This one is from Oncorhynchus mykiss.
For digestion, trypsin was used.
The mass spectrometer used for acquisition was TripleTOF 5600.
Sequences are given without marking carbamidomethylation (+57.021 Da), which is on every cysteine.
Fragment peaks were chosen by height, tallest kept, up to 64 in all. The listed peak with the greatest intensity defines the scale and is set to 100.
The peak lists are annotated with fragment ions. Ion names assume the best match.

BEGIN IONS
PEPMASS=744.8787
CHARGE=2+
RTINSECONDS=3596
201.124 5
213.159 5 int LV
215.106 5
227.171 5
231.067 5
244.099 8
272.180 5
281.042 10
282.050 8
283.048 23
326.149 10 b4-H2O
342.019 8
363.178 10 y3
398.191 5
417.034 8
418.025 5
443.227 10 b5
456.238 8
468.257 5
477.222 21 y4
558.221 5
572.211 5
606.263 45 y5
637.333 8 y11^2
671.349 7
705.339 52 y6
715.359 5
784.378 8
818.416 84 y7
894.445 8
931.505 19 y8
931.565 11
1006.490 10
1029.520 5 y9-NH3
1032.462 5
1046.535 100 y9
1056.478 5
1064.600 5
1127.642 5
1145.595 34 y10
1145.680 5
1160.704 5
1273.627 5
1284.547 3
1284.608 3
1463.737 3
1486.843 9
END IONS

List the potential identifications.
AGSQVDILVENMGR
Certainty: 99%

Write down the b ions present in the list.
b5.

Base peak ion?
You are looking at y9 at m/z 1046.535, which corresponds to the last 9 residues (DILVENMGR), charge 1+.

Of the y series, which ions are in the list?
y3, y4, y5, y6, y7, y8, y9, y10 and y11.